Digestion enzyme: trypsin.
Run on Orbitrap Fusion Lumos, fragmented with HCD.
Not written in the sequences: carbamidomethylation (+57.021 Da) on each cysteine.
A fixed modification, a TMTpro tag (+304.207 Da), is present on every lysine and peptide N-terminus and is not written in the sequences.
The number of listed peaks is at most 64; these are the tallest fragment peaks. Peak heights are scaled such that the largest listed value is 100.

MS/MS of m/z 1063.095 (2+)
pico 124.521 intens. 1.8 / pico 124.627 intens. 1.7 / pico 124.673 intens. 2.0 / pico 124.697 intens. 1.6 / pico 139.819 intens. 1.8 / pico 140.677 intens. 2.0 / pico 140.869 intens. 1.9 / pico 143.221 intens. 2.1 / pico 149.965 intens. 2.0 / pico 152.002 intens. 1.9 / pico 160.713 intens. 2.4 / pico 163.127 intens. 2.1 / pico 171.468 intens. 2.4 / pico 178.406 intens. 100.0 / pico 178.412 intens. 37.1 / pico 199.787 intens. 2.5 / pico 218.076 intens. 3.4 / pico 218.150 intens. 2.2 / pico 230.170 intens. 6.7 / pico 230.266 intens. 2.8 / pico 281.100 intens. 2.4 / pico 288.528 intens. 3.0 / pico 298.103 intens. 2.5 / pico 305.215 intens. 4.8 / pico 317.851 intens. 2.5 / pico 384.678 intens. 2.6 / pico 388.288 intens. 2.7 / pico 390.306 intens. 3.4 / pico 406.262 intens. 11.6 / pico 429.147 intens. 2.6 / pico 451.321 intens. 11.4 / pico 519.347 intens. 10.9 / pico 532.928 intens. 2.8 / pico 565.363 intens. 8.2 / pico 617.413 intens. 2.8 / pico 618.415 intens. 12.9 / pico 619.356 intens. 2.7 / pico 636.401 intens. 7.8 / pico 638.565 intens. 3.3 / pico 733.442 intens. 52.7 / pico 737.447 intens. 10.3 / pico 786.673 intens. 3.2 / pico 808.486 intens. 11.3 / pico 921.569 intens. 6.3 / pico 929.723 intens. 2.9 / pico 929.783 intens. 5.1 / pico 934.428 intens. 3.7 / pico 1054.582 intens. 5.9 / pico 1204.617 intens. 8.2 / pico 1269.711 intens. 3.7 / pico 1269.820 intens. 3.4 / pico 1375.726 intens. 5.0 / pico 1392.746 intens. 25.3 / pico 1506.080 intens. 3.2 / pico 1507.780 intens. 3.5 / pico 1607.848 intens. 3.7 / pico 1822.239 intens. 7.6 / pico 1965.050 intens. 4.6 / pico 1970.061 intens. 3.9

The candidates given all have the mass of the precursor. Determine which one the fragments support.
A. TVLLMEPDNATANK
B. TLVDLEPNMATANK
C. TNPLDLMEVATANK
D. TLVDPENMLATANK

The peptide is TLVDPENMLATANK (D). Matched b and y ion counts: 8 for A, 11 for B, 6 for C and 13 for D.

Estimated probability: 99%
Interpreted peaks: 305.215 is intact tag | 406.262 is b1 | 451.321 is y1 | 519.347 is b2 | 565.363 is y2 | 618.415 is b3 | 636.401 is y3 | 733.442 is b4 | 737.447 is y4 | 808.486 is y5 | 921.569 is y6 | 1054.582 is precursor-NH3^2 | 1204.617 is b8 | 1375.726 is y10-NH3 | 1392.746 is y10 | 1507.780 is y11